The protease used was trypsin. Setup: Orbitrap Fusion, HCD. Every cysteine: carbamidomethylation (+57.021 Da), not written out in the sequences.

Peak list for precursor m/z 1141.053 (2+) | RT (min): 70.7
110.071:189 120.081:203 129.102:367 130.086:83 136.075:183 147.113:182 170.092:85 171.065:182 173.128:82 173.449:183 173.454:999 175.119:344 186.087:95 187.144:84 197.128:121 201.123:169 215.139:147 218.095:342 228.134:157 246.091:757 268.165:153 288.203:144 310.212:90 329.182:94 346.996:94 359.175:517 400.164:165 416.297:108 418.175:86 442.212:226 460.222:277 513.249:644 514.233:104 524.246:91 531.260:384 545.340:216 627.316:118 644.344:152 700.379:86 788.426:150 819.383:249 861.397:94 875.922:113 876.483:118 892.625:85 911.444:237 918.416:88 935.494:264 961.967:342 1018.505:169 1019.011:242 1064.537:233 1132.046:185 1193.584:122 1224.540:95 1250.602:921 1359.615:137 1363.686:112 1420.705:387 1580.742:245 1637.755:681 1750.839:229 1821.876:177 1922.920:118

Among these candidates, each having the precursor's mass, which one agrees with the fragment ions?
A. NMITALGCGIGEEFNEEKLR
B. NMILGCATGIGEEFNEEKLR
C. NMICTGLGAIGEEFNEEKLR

Best fit: A

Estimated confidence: 99%
Ions assigned:
120.08 immonium F
175.12 y1
187.14 internal IT-28
197.13 internal IT-18
215.14 internal IT
218.10 a2
228.13 internal GIG
246.09 b2
288.20 y2
359.18 b3
416.30 y3
442.21 b4-18
460.22 b4
513.25 b5-18
514.23 b5-17
531.26 b5
545.34 y4
627.32 b6-17
644.34 b6
788.43 y6
819.38 y14^2+
861.40 b8
875.92 y15^2+
911.44 y16^2+
918.42 b9
935.49 y7
961.97 y17^2+
1018.51 y18^2+
1019.01 y18^2+ isotope
1064.54 y8
1132.05 precursor-18^2+
1193.58 y9
1250.60 y10
1363.69 y11
1420.71 y12
1580.74 y13
1637.76 y14
1750.84 y15
1821.88 y16
1922.92 y17